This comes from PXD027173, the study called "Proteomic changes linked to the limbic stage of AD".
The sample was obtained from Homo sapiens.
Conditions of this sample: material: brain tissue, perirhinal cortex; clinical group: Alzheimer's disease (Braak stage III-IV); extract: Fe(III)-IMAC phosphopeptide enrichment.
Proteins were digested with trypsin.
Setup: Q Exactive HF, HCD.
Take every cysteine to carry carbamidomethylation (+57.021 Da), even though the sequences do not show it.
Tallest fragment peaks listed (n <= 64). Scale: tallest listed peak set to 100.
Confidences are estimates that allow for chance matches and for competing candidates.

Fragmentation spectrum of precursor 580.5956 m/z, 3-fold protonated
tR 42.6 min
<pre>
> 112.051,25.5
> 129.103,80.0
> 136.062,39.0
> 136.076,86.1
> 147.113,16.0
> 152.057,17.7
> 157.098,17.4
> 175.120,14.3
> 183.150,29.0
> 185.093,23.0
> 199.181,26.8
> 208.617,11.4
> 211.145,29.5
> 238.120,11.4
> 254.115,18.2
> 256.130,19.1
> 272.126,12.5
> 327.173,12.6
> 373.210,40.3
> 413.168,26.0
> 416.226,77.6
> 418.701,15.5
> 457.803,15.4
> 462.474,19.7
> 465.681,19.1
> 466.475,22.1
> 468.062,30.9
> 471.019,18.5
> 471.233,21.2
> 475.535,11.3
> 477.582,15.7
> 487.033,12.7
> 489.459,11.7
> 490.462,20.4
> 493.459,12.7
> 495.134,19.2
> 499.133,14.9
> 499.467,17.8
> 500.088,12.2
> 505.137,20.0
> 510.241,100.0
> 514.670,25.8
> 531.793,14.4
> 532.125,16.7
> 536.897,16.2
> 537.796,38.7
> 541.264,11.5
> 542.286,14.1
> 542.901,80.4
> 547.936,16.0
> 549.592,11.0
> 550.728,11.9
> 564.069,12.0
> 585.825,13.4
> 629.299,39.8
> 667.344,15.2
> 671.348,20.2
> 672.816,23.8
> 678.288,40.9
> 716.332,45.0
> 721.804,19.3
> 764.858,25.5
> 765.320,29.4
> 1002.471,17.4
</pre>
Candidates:
- LPSSPASPS(+79.97)PKGT(+79.97)PEK (prob. 0.98)
Theoretical neutral mass: 1738.7580 Da; Backbone bonds with an ion: 8 of 15; Taxon: Homo sapiens; Neutral mass: 1738.765 Da; Order taken from the database: P5-S7, P8-S9, P10-T13, P14-E15
Fragment ions: y1-H2O at 129.103, y1 at 147.113, a2 at 183.150, b2 at 211.145, SPA-H2O internal at 238.120, PSS-H2O internal at 254.115, SPA internal at 256.130, PSS internal at 272.126, y3 at 373.210, y7^2 at 418.701, y15^3 at 542.901, parent-H3PO4^3 at 547.936, y9^2 at 550.728, y12-H3PO4^2 at 629.299, y13-H3PO4^2 at 672.816, y12^2 at 678.288, y14-H3PO4^2 at 716.332, y13^2 at 721.804, y15-H3PO4^2 at 764.858, y14^2 at 765.320, y9-H3PO4 at 1002.471